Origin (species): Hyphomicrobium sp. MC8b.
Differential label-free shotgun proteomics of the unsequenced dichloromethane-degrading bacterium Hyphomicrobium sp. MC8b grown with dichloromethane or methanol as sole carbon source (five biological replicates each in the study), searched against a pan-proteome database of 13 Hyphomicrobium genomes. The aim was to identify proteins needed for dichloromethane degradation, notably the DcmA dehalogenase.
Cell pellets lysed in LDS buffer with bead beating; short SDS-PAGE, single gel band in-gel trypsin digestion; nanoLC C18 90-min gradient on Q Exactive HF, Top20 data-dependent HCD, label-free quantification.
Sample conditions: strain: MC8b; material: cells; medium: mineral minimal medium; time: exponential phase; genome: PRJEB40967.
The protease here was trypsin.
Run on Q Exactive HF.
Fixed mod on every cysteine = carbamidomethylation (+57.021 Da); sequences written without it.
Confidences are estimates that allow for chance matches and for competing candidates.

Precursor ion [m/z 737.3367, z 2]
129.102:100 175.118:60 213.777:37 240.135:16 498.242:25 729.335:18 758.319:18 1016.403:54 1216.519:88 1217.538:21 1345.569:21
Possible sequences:
1. KESIEEMEHADR (99%)
Mods: none; Molecular formula: C59H96N18O24S; Cleavages seen: 6 of 11
What each peak is:
129.102 100 unassigned
175.118 60 y1
213.777 37 unassigned
240.135 16 b2-H2O
498.242 25 y4
729.335 18 unassigned
758.319 18 y6
1016.403 54 y8
1216.519 88 y10
1217.538 21 unassigned
1345.569 21 y11